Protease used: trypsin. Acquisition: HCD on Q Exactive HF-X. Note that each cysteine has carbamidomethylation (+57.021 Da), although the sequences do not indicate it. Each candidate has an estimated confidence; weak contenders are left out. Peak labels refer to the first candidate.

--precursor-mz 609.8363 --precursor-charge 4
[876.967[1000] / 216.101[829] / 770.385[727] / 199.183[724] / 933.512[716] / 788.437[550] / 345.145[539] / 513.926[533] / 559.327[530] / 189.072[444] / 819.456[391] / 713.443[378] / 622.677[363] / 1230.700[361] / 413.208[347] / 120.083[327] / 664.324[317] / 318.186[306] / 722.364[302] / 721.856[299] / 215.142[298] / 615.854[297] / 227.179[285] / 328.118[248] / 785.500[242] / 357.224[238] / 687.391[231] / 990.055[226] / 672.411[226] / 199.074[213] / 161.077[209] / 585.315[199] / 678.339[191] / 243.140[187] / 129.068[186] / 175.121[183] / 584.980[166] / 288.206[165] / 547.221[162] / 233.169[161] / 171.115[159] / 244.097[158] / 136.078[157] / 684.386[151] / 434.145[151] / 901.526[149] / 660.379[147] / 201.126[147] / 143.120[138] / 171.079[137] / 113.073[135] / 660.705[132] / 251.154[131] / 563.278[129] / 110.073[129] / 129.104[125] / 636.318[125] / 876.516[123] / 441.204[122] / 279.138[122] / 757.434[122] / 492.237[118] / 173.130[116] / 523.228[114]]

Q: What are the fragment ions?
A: {"y1 +R": 175.121, "y2 +I": 288.206, "y6": 713.443, "y6++": 357.224, "y10": 1230.700, "y10++": 615.854, "y11++ +H": 684.386, "y14++ +AQA": 819.456, "y15++ +D": 876.967, "y15+++": 584.980, "y16++ +L": 933.512, "y16+++": 622.677, "y17++ +L": 990.055, "b2 +TN": 216.101, "b3 +E": 345.145, "b2-NH3": 199.074, "b3-NH3": 328.118, "b4-NH3": 441.204, "immonium H": 110.073, "immonium Y": 136.078, "y15+++ iso1": 585.315}

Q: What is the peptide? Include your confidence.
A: TNELLLDAQAHPEKYPNLTIR (near certain)

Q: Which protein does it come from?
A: Formate acetyltransferase (pflB, A0AAW8RFT6, Carnobacterium divergens), residues 700 to 720 (not unique: other genes encoding it, 1).

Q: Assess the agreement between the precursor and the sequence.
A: The computed m/z is 609.8275; the error is therefore +14.4 ppm.

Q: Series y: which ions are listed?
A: y1, y2, y6, y10, y11, y14, y15, y16 and y17.

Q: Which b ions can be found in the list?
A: b2 and b3.